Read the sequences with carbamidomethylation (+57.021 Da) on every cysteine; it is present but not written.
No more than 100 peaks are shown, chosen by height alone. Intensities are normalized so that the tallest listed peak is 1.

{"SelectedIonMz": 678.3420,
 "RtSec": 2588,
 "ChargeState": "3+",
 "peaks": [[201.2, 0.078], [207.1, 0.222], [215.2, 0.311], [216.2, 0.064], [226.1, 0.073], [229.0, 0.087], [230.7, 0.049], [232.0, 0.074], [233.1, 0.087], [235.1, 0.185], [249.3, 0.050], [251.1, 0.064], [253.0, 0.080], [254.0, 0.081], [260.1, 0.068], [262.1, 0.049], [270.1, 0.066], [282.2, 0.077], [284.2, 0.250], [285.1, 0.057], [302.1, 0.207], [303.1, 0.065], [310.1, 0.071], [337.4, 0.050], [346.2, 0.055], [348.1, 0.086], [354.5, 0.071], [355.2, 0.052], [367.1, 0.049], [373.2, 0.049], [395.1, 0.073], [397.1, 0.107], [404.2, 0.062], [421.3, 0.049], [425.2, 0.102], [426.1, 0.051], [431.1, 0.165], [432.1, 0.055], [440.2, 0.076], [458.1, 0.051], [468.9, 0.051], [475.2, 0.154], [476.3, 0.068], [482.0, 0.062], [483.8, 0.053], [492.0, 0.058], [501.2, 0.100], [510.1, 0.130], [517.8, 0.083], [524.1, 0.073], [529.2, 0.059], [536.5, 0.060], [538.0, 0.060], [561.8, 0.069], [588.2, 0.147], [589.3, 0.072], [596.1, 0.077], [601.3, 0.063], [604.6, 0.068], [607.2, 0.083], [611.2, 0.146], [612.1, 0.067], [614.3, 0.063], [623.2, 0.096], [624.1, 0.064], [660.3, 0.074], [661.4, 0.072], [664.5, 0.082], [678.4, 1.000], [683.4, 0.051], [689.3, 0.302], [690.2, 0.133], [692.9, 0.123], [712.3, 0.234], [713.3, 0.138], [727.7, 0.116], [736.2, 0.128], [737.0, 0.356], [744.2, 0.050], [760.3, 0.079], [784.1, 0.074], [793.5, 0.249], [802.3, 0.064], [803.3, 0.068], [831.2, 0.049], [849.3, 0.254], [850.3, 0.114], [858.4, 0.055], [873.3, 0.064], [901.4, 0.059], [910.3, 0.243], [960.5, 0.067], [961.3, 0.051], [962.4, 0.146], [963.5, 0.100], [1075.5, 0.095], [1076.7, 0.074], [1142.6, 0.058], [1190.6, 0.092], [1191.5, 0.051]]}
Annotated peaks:
y2 +SR 262.1
y4 +VY 524.1
y5 +S 611.2
y6 +T 712.3
y7 +H 849.3
y8 +L 962.4
y9 +L 1075.5
y10 +D 1190.6
y11^2+ +H 664.5
y12^2+ +G 692.9
y13^2+ +S 736.2
y16^2+ +SFI 910.3
b2 +DV 215.2
b3 +S 302.1
b10^2+ 536.5
b13^3+ +LHT 475.2
b4-H2O 431.1
y3 or y7^2+ 425.2
b4-H2O M+1 432.1
y5 M+1 612.1
y6 M+1 713.3
y7 M+1 850.3
y8 M+1 963.5
y10 M+1 1191.5
Peptide matches:
- DVSFISGHDLLHTSVYSR (99%)
PTMs: none
Elemental formula: C90H137N25O29
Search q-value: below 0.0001
Source protein: Fructosamine kinase FrlD (frlD, O32153)
Location: 111-128
Taxon: Bacillus subtilis
Precursor neutral mass: 2032.004 Da

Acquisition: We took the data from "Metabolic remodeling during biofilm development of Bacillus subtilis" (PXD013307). The origin of the sample is Bacillus subtilis subsp. subtilis NCIB 3610 = ATCC 6051 = DSM 10. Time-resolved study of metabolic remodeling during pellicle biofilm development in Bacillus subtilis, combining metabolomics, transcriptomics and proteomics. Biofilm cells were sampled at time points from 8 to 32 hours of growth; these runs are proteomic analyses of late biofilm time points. Sample conditions: strain: NCIB 3610; material: pellicle biofilm cells; time: 28 h. Proteins were cut into peptides with trypsin. Ions fragmented via HCD. Fragment masses are of low resolution, good to about 0.5 m/z.